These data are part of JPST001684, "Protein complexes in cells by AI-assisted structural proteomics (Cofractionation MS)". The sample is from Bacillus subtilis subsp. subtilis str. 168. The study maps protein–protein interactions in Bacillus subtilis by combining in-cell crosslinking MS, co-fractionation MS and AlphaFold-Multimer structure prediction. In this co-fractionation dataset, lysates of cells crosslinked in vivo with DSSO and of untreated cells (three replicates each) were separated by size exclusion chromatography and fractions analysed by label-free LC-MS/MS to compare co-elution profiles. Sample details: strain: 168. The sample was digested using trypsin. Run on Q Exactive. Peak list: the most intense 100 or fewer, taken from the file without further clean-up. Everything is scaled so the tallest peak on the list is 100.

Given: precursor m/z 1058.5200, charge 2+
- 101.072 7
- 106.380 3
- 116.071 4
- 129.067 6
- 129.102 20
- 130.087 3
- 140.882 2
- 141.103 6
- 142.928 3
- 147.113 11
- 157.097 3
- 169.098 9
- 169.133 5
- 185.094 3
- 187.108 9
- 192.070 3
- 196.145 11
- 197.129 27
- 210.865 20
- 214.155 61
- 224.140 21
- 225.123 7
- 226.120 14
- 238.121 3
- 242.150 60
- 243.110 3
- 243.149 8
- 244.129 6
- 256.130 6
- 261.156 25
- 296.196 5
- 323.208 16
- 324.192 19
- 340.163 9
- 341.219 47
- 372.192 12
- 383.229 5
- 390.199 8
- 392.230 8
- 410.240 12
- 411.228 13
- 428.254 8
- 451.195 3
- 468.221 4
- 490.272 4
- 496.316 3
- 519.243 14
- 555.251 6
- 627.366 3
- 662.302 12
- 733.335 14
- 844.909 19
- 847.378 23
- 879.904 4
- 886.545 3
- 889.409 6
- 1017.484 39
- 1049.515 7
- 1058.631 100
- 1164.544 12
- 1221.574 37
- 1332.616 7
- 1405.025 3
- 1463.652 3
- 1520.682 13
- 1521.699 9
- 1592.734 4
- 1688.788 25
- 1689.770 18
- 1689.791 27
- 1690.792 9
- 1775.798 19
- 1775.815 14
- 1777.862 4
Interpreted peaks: y1 (147.113), y2 (261.156), y3 (390.199), y4 (519.243), y5 (662.302), y6 (733.335), y7 (847.378), y9 (1017.484), y10 (1164.544), y11 (1221.574), y14 (1520.682), y16 (1688.788), y16++ (844.909), y17 (1775.815), b2 (242.150), b3 (341.219), b4 (428.254), y1-H2O (129.102), y1-NH3 (130.087), y2-NH3 (244.129), y3-H2O (372.192), y12-NH3 (1332.616), y17-NH3++ (879.904), b2-H2O (224.140), b2-NH3 (225.123), b3-H2O (323.208), b3-NH3 (324.192), b4-H2O (410.240), b4-NH3 (411.228), a1 (101.072), a2 (214.155), parent-H2O++ (1049.515), internal AG (129.067), internal PA-CO (141.103), internal SP-CO (157.097), internal PA (169.098), internal SP (185.094), internal VS (187.108), internal PAG (226.120), internal SPA-H2O (238.121), internal NQ (243.110), internal SPA (256.130), internal PAGN (340.163), internal PAGNQ (468.221), y16 isotope (1689.791), y16 2nd isotope (1690.792)
First choice: QLVSPAGNQGFGLNAE(me)EENK - 0.90
Molecular formula: C90H142N26O33
Calculated mass: 2115.0233 Da
Intensity explained: 71%
Bond coverage: 14 of 19
Protein match: Aconitate hydratase A (citB, P09339)
Residues: 404-423
Organism: Bacillus subtilis
Measured neutral mass: 2115.025 Da